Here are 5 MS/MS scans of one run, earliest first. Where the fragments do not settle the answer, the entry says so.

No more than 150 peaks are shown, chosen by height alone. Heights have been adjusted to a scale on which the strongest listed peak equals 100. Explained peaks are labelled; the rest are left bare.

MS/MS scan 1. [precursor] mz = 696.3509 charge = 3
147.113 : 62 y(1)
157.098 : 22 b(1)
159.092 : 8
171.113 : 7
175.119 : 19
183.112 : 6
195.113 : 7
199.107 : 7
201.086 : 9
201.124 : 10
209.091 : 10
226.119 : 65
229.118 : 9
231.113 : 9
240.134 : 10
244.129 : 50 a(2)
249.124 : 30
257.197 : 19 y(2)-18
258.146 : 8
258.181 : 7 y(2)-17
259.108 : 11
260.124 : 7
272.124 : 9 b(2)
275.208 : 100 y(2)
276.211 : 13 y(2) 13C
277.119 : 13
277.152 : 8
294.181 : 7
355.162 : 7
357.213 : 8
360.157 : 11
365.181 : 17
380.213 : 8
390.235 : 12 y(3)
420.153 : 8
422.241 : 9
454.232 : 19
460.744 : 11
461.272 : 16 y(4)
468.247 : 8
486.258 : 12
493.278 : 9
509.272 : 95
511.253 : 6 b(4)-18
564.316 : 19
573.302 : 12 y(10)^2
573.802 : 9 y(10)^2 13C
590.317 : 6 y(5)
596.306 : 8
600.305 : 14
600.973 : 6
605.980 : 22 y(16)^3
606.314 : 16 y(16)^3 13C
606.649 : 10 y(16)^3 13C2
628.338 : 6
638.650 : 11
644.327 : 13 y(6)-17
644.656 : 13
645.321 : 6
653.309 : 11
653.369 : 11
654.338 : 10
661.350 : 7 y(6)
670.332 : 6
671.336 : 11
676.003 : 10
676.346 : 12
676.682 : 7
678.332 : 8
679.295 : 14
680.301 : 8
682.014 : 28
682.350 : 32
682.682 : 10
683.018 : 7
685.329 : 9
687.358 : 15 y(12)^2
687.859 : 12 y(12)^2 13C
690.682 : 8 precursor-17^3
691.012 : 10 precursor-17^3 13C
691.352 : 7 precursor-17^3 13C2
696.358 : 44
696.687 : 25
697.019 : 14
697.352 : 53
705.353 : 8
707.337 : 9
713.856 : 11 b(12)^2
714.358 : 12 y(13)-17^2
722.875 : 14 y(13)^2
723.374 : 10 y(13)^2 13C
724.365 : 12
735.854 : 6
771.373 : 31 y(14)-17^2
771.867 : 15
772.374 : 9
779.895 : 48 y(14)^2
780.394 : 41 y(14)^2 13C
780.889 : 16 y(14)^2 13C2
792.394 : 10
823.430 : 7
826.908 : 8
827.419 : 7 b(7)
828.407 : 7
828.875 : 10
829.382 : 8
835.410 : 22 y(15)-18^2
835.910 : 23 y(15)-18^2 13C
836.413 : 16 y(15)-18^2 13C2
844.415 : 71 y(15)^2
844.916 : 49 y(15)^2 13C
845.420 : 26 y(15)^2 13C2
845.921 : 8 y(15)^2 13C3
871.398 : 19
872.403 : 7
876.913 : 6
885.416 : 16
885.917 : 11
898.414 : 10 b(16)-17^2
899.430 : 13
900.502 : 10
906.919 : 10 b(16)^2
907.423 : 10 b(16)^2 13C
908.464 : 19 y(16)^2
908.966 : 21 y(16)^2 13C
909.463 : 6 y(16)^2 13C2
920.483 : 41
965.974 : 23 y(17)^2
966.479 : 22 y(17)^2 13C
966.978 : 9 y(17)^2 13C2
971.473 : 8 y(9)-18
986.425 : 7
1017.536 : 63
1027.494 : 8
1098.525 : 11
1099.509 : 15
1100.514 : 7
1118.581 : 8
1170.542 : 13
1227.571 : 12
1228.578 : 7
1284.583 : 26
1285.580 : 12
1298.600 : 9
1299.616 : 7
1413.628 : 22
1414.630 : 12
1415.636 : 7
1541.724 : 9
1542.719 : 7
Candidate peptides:
* [Carbamyl]-LDKENALDRAEQAEADKK, probability 0.50
* [Carbamyl]-LDKENAIDRAEQAEADKK, probability 0.50
The sequence fits with Ile and with Leu.

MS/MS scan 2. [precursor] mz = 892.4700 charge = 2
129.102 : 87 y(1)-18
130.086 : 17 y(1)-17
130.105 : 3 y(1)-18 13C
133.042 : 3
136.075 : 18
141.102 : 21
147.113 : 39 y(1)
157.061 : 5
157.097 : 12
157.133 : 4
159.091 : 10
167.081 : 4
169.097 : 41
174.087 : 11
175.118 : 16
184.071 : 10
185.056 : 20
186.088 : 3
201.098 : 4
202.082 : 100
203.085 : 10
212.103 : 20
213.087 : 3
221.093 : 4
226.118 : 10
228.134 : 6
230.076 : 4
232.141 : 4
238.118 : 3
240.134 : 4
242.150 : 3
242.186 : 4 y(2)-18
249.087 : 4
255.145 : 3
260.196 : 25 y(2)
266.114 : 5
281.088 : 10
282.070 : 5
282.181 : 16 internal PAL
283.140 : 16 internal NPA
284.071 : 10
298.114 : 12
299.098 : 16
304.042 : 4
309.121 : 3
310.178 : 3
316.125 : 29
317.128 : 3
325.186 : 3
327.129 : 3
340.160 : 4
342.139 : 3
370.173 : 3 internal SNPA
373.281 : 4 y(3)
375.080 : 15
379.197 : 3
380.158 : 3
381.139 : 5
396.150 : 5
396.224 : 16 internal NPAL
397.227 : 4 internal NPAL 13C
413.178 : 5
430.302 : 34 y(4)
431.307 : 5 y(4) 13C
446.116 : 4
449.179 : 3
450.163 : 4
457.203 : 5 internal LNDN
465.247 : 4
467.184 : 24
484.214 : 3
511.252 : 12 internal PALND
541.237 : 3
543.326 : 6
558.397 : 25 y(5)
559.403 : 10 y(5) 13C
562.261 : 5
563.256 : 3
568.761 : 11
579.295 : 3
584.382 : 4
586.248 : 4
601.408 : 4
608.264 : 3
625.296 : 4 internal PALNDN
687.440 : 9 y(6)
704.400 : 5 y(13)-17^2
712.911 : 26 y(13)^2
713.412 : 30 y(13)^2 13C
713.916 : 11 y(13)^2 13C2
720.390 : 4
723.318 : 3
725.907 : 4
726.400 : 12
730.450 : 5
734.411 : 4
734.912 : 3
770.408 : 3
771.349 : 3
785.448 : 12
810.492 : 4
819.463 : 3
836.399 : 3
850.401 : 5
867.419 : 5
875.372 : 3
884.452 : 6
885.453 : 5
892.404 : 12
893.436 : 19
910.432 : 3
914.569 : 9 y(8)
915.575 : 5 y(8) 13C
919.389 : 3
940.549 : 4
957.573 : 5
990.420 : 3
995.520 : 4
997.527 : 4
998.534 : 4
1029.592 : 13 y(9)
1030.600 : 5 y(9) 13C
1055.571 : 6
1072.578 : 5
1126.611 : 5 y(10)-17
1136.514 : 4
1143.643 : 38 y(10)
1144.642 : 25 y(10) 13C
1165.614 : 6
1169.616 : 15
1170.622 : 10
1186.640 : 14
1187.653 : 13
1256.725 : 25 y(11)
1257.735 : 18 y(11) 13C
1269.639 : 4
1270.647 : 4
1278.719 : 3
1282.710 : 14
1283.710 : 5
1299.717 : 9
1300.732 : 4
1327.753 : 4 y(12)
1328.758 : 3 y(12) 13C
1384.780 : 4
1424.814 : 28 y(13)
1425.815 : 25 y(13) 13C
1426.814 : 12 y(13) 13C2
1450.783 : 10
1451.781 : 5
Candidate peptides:
* [Carbamyl]-NSNPALNDNLEKGLLK as its M+1 isotope, probability 0.85
Mods: carbamylation on the N-terminus; Elemental formula: C75H127N23O27; Calculated mass: 1781.9272 Da; Bond coverage: 12 of 15; Source protein: Chloride intracellular channel protein 1 (CLIC1, O00299)

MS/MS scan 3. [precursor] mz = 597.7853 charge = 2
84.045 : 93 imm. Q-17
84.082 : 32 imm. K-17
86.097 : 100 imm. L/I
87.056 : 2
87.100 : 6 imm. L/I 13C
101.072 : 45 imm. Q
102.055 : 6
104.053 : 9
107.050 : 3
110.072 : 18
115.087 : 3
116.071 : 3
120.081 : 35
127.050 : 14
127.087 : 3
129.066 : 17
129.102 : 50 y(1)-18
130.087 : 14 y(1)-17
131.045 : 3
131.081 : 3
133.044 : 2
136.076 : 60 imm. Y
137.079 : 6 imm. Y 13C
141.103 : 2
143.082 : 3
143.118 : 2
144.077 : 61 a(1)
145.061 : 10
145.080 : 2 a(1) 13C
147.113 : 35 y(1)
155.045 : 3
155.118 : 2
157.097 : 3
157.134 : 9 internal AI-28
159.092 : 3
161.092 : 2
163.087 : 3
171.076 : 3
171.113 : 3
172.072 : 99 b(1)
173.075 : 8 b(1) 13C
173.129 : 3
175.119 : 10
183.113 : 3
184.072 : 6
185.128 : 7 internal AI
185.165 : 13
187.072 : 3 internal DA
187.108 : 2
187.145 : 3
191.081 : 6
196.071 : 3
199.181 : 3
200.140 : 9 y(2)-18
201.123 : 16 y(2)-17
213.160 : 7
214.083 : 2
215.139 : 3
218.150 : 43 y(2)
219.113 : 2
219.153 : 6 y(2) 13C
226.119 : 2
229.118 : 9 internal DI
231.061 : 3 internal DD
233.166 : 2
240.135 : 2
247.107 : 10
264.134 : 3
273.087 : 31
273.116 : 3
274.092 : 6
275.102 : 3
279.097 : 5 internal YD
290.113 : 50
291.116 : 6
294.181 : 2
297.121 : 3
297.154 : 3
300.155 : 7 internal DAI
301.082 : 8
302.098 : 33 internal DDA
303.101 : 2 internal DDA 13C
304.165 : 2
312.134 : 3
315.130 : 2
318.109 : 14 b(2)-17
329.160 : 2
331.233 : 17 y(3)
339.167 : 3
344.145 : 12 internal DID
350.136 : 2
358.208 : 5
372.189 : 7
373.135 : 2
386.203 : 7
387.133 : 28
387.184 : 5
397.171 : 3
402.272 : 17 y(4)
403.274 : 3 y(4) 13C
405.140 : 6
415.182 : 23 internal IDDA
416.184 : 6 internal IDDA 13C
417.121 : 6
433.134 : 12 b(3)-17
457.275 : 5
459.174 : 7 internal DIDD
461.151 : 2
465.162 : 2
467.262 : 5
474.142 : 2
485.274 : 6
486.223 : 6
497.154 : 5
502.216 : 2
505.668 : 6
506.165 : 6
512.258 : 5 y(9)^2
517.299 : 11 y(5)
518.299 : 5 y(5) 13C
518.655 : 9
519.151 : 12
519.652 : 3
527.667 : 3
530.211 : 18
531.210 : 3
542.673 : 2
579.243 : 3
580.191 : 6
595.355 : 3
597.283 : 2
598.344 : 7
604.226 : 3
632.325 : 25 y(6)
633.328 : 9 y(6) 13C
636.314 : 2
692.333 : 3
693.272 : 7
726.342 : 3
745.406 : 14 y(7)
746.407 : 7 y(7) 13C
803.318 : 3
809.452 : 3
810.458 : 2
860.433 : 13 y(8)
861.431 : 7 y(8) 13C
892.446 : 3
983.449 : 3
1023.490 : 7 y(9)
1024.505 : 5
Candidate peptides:
* [Carbamyl]-QYDIDDAIAK, probability 0.99
Mods: carbamylation on the N-terminus; Elemental formula: C51H79N13O20; Calculated mass: 1193.5564 Da; Error: -0.3 ppm; Bond coverage: 9 of 9; Source protein: Plectin (PLEC, Q15149)

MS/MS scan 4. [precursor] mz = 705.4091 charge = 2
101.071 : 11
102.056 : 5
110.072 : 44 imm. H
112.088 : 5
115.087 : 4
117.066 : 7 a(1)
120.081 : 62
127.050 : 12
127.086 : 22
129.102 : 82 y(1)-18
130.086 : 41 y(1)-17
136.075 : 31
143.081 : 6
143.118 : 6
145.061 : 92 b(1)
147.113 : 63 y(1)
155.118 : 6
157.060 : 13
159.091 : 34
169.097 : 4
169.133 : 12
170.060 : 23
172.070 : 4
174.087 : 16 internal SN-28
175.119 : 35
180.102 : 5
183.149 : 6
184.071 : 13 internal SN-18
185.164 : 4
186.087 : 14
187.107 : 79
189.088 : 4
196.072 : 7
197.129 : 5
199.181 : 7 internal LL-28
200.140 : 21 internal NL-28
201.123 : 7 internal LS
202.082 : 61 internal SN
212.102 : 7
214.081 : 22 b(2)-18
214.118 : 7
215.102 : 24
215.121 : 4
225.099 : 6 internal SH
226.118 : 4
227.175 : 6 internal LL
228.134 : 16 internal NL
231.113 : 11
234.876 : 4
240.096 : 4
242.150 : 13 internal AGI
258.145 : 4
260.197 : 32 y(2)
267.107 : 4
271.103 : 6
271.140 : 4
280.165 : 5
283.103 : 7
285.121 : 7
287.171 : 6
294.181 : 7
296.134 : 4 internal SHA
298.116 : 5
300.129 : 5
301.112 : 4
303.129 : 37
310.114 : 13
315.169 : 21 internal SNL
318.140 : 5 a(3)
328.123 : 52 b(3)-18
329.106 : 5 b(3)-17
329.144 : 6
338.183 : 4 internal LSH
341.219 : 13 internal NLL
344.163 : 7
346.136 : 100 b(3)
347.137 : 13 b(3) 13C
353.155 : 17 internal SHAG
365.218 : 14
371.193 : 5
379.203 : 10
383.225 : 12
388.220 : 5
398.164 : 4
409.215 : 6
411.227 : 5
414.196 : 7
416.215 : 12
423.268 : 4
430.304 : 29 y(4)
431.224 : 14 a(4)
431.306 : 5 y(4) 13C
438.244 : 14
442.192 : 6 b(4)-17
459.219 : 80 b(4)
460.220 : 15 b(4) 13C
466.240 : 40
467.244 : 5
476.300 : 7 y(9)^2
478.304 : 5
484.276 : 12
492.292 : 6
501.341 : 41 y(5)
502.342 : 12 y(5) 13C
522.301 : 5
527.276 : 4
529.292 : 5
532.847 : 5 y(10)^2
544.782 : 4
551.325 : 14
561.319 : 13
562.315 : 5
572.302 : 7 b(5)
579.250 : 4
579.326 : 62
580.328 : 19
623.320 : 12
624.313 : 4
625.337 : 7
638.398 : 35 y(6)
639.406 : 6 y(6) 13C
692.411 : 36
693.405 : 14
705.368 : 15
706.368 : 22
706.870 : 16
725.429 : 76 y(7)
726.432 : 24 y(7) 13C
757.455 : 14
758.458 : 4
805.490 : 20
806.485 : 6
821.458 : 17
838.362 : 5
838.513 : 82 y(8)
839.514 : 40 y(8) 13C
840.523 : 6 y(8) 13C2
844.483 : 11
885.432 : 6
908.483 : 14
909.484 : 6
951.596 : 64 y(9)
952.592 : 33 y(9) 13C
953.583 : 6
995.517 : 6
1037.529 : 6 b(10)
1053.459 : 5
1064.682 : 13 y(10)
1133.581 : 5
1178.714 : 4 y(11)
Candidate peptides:
* [Carbamyl]-TSNLLLSHAGILK, probability 0.99
Mods: carbamylation on the N-terminus; Elemental formula: C62H108N18O19; Calculated mass: 1408.8038 Da; Error: -0.1 ppm; Bond coverage: 12 of 12

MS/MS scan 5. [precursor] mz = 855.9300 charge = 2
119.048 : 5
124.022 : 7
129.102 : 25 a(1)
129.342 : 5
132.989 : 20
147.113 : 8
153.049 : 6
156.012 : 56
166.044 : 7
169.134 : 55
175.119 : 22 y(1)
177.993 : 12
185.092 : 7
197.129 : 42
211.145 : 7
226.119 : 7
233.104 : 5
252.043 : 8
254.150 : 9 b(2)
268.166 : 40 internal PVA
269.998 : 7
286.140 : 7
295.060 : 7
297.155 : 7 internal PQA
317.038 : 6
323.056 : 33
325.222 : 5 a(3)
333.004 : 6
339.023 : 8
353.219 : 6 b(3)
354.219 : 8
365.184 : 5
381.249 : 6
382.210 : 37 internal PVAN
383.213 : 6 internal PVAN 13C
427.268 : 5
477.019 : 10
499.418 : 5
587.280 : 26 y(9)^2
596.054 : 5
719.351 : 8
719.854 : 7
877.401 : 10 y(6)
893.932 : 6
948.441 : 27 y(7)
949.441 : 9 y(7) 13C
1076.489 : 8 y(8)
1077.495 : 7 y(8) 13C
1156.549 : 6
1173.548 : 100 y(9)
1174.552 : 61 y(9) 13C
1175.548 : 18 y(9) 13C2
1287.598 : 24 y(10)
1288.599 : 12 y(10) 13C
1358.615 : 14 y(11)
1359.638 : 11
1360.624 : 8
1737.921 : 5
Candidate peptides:
* [Carbamyl]-LPVANPQAC[Carbamidomethyl]ENWLR, probability 0.90
Mods: carbamylation on the N-terminus and carbamidomethylation on C9; Elemental formula: C74H115N23O22S; Calculated mass: 1709.8308 Da; Error: +8.6 ppm; Bond coverage: 8 of 13; Source protein: Complement C1r subcomponent (C1R, P00736)

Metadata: Source species: Homo sapiens. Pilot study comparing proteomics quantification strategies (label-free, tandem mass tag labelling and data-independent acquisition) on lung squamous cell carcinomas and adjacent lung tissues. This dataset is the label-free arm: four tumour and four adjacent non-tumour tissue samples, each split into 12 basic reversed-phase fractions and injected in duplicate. Experimental condition: material: lung tissue; clinical group: lung squamous cell carcinoma tumor; method: label-free LC-MS/MS, Q Exactive, basic reversed-phase fractionation; fraction: bRPLC fraction 11. The peptides result from digestion with trypsin. The fragmentation method was HCD.